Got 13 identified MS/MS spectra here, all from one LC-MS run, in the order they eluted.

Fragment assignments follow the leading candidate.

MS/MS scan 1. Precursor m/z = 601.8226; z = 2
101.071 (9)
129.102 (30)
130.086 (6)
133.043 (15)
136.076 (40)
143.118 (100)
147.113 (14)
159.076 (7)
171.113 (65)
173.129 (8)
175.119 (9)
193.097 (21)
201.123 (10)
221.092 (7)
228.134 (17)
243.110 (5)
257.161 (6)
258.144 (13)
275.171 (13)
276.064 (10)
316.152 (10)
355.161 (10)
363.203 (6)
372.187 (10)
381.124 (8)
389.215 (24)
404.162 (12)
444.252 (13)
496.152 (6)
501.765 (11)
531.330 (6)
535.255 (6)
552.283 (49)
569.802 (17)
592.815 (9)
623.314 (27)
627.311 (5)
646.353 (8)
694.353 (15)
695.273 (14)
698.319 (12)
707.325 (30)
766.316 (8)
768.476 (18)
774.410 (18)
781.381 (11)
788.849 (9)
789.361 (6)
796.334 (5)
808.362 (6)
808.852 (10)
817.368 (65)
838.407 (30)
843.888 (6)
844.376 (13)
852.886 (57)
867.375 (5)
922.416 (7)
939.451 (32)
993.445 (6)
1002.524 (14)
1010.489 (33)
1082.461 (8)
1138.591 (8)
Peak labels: y1 (175.119); y4 (531.330); y5 (646.353); y6 (774.410); y7++ (444.252); y8 (1002.524); y8++ (501.765); b2 (201.123); b3 (316.152); a2 (173.129); precursor-H2O++ (592.815); immonium Q (101.071)
Peptide call: VTDIQDKVER, fairly high, 90%
Molecular formula: C50H87N15O19
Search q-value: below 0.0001
Likely co-fragmented peptide: VAGYC(cam)DKATGSAAYNQK [z=3] - y1 (147.113); b2 (171.113); b3 (228.134); y2 (275.171); y3 (389.215); y4 (552.283); y5 (623.314); y6 (694.353); y7 (781.381); y8 (838.407); y9 (939.451); y10 (1010.489); y11 (1138.591)

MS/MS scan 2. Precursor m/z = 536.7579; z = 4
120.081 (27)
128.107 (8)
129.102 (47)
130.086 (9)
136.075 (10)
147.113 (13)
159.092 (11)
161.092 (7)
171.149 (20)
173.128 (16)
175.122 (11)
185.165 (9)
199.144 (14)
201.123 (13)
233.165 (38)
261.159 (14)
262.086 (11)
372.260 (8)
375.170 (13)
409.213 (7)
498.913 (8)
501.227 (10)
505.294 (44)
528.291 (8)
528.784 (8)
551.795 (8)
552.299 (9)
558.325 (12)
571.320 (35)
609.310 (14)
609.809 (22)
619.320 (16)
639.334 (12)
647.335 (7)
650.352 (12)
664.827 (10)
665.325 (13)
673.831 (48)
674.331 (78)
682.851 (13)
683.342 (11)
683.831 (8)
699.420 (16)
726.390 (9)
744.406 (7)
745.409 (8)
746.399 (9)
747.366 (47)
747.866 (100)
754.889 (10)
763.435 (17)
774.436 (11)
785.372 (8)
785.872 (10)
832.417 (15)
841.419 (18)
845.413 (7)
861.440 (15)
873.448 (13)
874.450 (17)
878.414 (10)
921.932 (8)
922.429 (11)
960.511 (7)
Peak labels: y1 (147.113); y6 (647.335); y14++ (785.372); y15++ (878.414); y16++ (921.932); b2 (201.123); y1-H2O (129.102); y1-NH3 (130.086); a2 (173.128); immonium Y (136.075); immonium W (159.092); y14++ 13C (785.872); y16++ 13C (922.429)
Peptide call: VTTSWDGKTYETQADKEGK, fairly high, 90%
Molecular formula: C92H142N24O35
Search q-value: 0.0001

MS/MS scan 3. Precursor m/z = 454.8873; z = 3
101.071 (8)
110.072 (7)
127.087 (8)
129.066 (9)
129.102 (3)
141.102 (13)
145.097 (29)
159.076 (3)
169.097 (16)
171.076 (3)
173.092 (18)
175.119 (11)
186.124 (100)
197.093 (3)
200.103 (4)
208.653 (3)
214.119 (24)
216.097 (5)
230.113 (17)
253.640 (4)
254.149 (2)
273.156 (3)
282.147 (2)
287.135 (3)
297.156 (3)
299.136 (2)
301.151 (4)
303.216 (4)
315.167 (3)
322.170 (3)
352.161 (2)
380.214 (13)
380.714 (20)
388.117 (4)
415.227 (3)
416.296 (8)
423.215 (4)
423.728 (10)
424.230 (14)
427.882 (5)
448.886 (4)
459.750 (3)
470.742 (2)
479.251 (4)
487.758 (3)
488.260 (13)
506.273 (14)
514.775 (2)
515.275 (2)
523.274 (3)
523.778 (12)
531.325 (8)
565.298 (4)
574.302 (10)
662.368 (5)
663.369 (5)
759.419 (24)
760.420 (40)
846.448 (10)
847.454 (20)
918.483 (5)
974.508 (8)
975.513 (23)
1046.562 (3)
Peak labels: y1 (175.119); y5 (663.369); y6 (760.420); y6++ (380.714); y7 (847.454); y7++ (424.230); y8 (975.513); y8++ (488.260); y7-H2O++ (415.227); y8-H2O++ (479.251); a2 (216.097); precursor-H2O+++ (448.886); immonium Q (101.071)
Peptide call: NEGSQSPFPIMR, fairly high, 90%
Molecular formula: C58H91N17O19S
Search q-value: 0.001
Likely co-fragmented peptide: NVTAGASPMDIKR [z=3] - b2 (214.119); y2 (303.216); b3 (315.167); y4 (531.325); y5 (662.368); y6 (759.419); y7 (846.448); y9 (974.508)

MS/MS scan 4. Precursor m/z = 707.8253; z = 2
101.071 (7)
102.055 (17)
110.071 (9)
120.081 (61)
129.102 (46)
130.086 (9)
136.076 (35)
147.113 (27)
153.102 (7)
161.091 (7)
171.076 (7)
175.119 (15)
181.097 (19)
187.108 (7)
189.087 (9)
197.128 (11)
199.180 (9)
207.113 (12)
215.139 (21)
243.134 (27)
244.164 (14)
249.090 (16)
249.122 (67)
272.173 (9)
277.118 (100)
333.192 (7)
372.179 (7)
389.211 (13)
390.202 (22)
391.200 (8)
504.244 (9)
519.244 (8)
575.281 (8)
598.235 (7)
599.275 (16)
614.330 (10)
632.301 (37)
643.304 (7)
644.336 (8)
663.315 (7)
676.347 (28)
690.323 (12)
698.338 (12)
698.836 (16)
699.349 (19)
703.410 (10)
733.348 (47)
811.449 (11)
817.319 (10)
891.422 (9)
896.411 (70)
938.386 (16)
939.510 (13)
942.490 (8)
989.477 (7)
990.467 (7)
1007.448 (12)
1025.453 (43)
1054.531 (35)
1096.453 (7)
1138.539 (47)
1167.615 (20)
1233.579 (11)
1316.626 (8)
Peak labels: y1 (147.113); y3 (389.211); y4 (504.244); y5 (575.281); y6 (632.301); y7 (733.348); y8 (896.411); y9 (1025.453); y10 (1138.539); b2 (277.118); b3 (390.202); b4 (519.244); y1-H2O (129.102); y1-NH3 (130.086); y9-H2O (1007.448); a2 (249.122); internal EL-CO (215.139); internal EL (243.134); internal ELE (372.179); immonium Q (101.071); immonium E (102.055); immonium F (120.081); immonium Y (136.076)
Peptide call: FELEYTGADNQK, high, 99%
Molecular formula: C62H91N15O23
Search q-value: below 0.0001
Likely co-fragmented peptide: M(ox)TIDQFNFAGKK [z=2] - b2 (249.090); y7 (811.449); y8 (939.510); y9 (1054.531); y10 (1167.615)

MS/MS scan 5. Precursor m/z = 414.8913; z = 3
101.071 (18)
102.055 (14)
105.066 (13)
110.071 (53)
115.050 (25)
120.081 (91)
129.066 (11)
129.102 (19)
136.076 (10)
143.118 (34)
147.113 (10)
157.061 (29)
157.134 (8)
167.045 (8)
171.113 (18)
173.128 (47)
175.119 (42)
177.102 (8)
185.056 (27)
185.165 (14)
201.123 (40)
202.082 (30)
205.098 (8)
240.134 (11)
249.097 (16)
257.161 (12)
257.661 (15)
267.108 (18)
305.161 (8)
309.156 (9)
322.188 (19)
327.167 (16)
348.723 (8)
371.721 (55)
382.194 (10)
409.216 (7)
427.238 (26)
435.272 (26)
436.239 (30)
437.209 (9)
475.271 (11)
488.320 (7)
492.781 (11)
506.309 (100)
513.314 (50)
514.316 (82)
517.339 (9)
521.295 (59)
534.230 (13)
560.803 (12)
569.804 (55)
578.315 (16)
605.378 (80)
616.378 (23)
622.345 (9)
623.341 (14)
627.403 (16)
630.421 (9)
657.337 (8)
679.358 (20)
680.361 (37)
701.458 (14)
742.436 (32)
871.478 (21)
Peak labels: y1 (175.119); y2 (322.188); y3 (435.272); y4 (506.309); y5 (605.378); y6 (742.436); y6++ (371.721); y7 (871.478); y7++ (436.239); y8++ (492.781); y9++ (521.295); y10++ (578.315); b2 (202.082); y2-NH3 (305.161); y7-H2O++ (427.238); y10-NH3++ (569.804); b2-NH3 (185.056); precursor-NH3+++ (409.216); internal GL-CO (143.118); internal GL (171.113); internal EH-H2O (249.097); internal EH (267.108); immonium E (102.055); immonium H (110.071); immonium F (120.081)
Peptide call: SNGLEHVALFR, high, 99%
Molecular formula: C55H87N17O16
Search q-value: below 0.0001

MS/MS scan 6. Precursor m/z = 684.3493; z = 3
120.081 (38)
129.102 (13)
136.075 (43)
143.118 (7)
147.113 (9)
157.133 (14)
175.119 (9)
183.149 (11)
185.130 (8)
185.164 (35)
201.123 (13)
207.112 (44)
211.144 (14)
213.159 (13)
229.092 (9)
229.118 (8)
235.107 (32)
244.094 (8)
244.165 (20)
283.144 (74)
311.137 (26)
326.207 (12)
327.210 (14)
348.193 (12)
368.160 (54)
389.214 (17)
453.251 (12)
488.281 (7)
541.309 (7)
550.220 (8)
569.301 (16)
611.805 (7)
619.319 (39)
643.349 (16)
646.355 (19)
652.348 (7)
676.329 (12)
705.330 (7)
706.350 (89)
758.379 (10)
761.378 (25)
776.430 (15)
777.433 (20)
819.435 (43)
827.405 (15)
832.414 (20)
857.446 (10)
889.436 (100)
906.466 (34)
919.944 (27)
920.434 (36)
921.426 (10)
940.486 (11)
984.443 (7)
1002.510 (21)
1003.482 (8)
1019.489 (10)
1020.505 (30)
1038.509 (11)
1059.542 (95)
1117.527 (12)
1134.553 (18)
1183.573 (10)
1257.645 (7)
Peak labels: y1 (147.113); y2 (244.165); y11 (1257.645); y16++ (919.944); b2 (213.159); y1-H2O (129.102); a2 (185.164); immonium Y (136.075)
Peptide call: LVSYTETPDKNAPDYLPK, fairly high, 90%
Molecular formula: C93H143N21O31
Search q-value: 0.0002
Likely co-fragmented peptide: FYGLGADGTVGANK [z=2] - b2 (311.137); b3 (368.160); y4 (389.214); y5 (488.281); y7 (646.355); y8 (761.378); y9 (832.414); y10 (889.436); y12 (1059.542)

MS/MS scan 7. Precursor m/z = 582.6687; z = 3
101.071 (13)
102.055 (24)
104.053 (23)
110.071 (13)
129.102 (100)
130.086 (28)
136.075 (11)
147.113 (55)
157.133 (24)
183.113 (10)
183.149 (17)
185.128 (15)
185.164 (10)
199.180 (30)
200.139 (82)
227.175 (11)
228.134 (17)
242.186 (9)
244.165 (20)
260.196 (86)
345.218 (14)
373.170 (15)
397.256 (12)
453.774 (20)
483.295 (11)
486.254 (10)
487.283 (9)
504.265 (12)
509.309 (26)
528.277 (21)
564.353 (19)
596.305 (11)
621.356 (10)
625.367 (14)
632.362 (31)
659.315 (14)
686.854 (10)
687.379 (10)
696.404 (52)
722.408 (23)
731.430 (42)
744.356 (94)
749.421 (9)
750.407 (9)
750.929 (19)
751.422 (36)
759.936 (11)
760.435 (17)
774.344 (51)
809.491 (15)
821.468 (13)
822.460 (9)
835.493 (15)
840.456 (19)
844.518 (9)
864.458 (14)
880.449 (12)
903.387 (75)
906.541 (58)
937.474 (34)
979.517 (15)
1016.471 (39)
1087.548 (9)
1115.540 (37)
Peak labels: y1 (147.113); y2 (260.196); y3 (397.256); y5 (625.367); y6 (696.404); y7 (809.491); y8 (906.541); y8++ (453.774); y13++ (759.936); b2 (228.134); b7 (840.456); y1-H2O (129.102); y1-NH3 (130.086); y2-H2O (242.186); y13-H2O++ (750.929); y13-NH3++ (751.422); a2 (200.139); immonium Q (101.071); immonium H (110.071); y13++ 13C (760.435)
Peptide call: NIQQDKLPIALDHLK, high, 99%
Molecular formula: C78H132N22O23
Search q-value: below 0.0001
Likely co-fragmented peptide: RLEEMDEIVKEDLK [z=3] - y4 (504.265); b4 (528.277); y5 (632.362); b5 (659.315); y6 (731.430); b6 (774.344); y7 (844.518); b7 (903.387); b8 (1016.471); b9 (1115.540)

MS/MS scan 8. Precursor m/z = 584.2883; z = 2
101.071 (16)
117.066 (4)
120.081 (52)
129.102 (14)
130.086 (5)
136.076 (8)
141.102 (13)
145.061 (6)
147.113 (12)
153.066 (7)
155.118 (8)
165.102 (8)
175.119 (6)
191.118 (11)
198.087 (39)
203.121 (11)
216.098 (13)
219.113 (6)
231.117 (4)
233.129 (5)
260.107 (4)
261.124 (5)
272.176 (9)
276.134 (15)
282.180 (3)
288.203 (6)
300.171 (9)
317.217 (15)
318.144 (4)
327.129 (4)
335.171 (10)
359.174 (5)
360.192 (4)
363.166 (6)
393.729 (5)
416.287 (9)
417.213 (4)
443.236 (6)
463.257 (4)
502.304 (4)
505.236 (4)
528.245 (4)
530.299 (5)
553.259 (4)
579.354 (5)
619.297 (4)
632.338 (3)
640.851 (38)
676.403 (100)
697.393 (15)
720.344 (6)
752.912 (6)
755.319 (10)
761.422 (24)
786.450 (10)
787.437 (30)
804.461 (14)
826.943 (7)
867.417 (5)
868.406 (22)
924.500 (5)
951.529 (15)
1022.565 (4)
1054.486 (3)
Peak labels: y1 (147.113); y5 (553.259); y7 (755.319); y8 (868.406); y9 (1054.486); b2 (300.171); y1-H2O (129.102); y1-NH3 (130.086); a2 (272.176); immonium Y (136.076)
Peptide call: LWISDAGYDK, fairly high, 90%
Molecular formula: C54H78N12O17
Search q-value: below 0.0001
Likely co-fragmented peptide: GSAFQPYVGLK [z=2] - b2 (145.061); b3 (216.098); y3 (317.217); b4 (363.166); y4 (416.287); y5 (579.354); y6 (676.403); y7 (804.461); y8 (951.529); y9 (1022.565)

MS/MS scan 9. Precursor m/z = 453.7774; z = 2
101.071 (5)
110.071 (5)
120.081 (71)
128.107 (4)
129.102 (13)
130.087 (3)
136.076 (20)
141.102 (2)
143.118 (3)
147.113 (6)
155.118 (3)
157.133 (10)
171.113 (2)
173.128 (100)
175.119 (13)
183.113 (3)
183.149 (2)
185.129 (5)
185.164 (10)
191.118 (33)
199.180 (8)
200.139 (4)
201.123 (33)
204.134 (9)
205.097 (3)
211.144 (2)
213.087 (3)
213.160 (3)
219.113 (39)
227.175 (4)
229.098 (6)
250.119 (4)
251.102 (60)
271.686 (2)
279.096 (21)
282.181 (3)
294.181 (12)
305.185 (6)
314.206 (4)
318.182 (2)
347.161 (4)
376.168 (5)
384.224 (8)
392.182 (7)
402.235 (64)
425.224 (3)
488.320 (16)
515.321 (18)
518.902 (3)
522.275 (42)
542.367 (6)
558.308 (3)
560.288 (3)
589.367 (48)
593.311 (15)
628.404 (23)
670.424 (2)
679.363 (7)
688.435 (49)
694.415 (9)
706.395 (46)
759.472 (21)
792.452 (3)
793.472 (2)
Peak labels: y1 (175.119); y4 (488.320); y5 (589.367); y6 (688.435); y7 (759.472); b2 (219.113); b3 (318.182); y6-H2O (670.424); a2 (191.118); immonium F (120.081)
Peptide call: FAVTSIIR, fairly high, 90%
Molecular formula: C42H71N11O11
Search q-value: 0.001
Likely co-fragmented peptide: TVLAPMFK [z=2] - y1 (147.113); b2 (201.123); y2 (294.181); b3 (314.206); y3 (425.224); y4 (522.275); y5 (593.311); y6 (706.395)

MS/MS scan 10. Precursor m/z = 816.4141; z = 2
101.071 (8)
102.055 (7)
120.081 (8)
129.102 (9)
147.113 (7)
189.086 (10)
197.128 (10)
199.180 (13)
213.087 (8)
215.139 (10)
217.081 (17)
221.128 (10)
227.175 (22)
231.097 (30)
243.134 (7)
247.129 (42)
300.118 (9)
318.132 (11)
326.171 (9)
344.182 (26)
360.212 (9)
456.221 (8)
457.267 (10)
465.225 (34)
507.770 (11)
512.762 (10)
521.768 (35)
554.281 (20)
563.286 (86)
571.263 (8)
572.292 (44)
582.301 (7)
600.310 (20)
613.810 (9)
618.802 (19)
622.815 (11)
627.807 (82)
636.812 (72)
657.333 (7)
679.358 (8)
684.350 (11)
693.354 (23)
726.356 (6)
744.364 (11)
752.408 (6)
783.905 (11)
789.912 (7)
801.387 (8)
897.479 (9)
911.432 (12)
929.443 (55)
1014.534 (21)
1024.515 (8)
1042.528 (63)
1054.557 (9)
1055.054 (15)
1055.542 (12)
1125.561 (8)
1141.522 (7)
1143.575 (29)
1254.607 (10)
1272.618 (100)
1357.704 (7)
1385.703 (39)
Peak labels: y2 (247.129); y3 (360.212); b6 (600.310); b7 (657.333); b8 (744.364); b9 (801.387); b10 (929.443); b10++ (465.225); b11 (1042.528); b11++ (521.768); b12 (1143.575); b12++ (572.292); b13 (1272.618); b13++ (636.812); b14 (1385.703); b14++ (693.354); b6-H2O (582.301); b8-H2O (726.356); b10-H2O (911.432); b10-H2O++ (456.221); b11-H2O (1024.515); b11-H2O++ (512.762); b12-H2O (1125.561); b12-H2O++ (563.286); b13-H2O (1254.607); b13-H2O++ (627.807); b14-H2O++ (684.350); a1 (102.055); a11 (1014.534); a14 (1357.704); internal IT-H2O (197.128); internal IL-CO (199.180); internal TE-H2O (213.087); internal IT (215.139); internal IL (227.175); internal TE (231.097); internal EI (243.134); internal ITE-H2O (326.171); internal ITE (344.182); internal ITEI (457.267); immonium Q (101.071)
Peptide call: EGGRTVGSGQITEILD, high, 99%
Molecular formula: C67H114N20O27
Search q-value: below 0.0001

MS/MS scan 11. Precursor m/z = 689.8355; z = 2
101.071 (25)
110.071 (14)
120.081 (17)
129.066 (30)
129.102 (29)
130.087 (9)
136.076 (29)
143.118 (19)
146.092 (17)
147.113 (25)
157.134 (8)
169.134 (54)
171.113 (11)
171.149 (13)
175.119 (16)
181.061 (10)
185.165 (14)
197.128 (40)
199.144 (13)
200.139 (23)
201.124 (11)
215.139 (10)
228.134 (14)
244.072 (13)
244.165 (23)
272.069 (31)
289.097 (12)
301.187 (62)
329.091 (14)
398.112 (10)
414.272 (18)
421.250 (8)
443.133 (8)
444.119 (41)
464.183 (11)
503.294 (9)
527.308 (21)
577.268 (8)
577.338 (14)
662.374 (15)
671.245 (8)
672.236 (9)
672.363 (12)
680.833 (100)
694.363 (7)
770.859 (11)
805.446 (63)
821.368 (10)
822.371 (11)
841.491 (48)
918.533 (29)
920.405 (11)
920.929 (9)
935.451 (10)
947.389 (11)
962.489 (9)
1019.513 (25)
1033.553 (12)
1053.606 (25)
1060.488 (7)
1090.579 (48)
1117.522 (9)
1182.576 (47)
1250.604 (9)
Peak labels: y1 (147.113); y2 (244.165); y3 (301.187); y4 (414.272); y5 (577.338); y7 (805.446); y8 (918.533); y9 (1033.553); y10 (1090.579); y11 (1250.604); b2 (289.097); y1-H2O (129.102); y1-NH3 (130.087); b2-NH3 (272.069); b3-NH3 (329.091); b4-H2O (443.133); b4-NH3 (444.119); b6-H2O (671.245); b6-NH3 (672.236); b8-H2O (947.389); b9-H2O (1060.488); a1 (101.071); precursor-H2O++ (680.833); internal IG-CO (143.118); internal IG (171.113); immonium Y (136.076)
Peptide call: QC(cam)GDIDLYIGPK, high, 99%
Molecular formula: C60H95N15O20S
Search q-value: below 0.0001

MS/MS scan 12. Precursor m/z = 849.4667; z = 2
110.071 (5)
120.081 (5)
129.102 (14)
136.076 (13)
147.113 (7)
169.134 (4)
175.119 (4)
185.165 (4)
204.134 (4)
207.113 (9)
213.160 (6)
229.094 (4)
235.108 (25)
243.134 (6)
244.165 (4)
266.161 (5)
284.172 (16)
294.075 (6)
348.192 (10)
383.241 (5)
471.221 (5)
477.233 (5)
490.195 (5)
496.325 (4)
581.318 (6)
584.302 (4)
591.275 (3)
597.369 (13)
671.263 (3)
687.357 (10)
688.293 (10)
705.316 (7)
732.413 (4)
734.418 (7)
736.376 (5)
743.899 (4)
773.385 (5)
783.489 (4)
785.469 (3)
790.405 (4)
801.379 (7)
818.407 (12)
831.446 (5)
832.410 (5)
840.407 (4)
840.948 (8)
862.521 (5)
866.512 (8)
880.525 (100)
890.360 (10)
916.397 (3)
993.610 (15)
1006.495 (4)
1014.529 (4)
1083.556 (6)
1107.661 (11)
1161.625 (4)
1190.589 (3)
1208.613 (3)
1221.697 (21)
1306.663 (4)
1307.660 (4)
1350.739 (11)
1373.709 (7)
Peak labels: y1 (147.113); y2 (284.172); y3 (383.241); y4 (496.325); y5 (597.369); y8 (880.525); y9 (993.610); y10 (1107.661); y11 (1221.697); y12 (1350.739); y13++ (732.413); b2 (235.108); b3 (348.192); b4 (477.233); b5 (591.275); b6 (705.316); b7 (818.407); y1-H2O (129.102); y2-H2O (266.161); y8-H2O (862.521); b6-NH3 (688.293); b7-NH3 (801.379); b10-H2O (1083.556); a2 (207.113); a7 (790.405); precursor-NH3++ (840.948); internal LV-CO (185.165); internal LV (213.160); internal NN (229.094); internal LE (243.134); internal LENN (471.221); immonium H (110.071); immonium Y (136.076)
Peptide call: YALENNLPSVTLVHK, high, 99%
Molecular formula: C77H124N20O23
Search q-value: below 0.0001

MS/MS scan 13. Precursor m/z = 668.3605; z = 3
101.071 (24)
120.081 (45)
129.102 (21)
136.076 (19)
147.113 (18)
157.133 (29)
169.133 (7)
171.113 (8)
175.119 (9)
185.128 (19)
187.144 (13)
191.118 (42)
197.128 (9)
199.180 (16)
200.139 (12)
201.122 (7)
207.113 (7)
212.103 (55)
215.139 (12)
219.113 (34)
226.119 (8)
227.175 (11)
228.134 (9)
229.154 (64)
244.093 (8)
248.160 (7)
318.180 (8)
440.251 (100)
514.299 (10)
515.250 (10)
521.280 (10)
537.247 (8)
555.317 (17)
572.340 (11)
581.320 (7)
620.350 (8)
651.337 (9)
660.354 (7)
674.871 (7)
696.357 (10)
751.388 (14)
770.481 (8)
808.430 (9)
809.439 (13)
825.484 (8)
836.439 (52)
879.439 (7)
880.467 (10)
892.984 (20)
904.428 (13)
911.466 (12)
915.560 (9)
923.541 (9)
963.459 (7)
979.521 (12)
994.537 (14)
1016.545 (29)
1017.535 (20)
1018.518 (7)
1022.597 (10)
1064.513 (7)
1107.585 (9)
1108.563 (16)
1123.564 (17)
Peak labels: y1 (147.113); y2 (248.160); y5 (620.350); y9 (1016.545); y13++ (751.388); y15++ (836.439); y16++ (892.984); b2 (219.113); y1-H2O (129.102); a2 (191.118); internal FIG (318.180); immonium Q (101.071); immonium F (120.081)
Peptide call: AFIGIENNKPDAIQLMTK, fairly high, 90%
Molecular formula: C89H147N23O27S
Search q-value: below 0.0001
Likely co-fragmented peptide: KIADAGIVGLGGAC(cam)FPTQVK [z=3] - y5 (572.340); b9 (825.484); y7 (879.439); y10 (1064.513)

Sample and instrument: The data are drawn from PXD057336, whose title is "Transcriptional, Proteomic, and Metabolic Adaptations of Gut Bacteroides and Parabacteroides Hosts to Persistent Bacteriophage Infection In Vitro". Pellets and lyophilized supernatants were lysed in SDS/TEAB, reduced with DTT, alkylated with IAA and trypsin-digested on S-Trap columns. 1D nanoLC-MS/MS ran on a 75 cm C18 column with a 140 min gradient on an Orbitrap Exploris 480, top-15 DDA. The peptides result from digestion with trypsin. The peptide ions were fragmented by HCD; the mass spectrometer was Orbitrap Exploris 480.